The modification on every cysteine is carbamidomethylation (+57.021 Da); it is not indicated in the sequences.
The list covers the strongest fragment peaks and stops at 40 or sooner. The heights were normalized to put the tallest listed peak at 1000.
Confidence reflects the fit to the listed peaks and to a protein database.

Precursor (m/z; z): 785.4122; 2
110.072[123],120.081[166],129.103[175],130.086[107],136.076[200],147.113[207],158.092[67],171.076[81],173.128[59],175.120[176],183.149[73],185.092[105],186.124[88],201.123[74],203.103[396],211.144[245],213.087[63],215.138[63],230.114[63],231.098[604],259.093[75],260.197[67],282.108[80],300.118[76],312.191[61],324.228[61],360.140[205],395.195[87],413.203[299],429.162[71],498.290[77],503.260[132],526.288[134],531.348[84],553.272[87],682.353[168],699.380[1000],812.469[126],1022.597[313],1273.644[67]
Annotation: [(147.113, "y1"), (503.260, "y4"), (699.380, "y6"), (812.469, "y7"), (1022.597, "y9"), (231.098, "b2"), (360.140, "b3"), (129.103, "y1-H2O"), (130.086, "y1-NH3"), (682.353, "y6-NH3"), (213.087, "b2-H2O"), (429.162, "b4-H2O"), (203.103, "a2"), (183.149, "PL-CO internal"), (211.144, "PL internal"), (259.093, "EE internal"), (312.191, "TPL internal"), (324.228, "PLI internal"), (553.272, "PVNNQ internal")]
Shortlist:
1) TEESTPLIPVNNQK (prob. 0.99)
Modifications: none
Error: +3.3 ppm
Intensity explained: 65%
Protein match: Protein kinase domain-containing protein (flor-1, O18008)
Species: Caenorhabditis elegans
Precursor neutral mass: 1568.810 Da
Order not fixed by the main ion series: T1-E2, S4-T5, P6-L7, P9-V10, N11-Q13

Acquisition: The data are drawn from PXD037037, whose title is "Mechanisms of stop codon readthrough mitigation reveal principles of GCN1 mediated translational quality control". The study's record names Caenorhabditis elegans and Homo sapiens. Protease for the digest: trypsin. These are HCD spectra acquired on Q Exactive HF.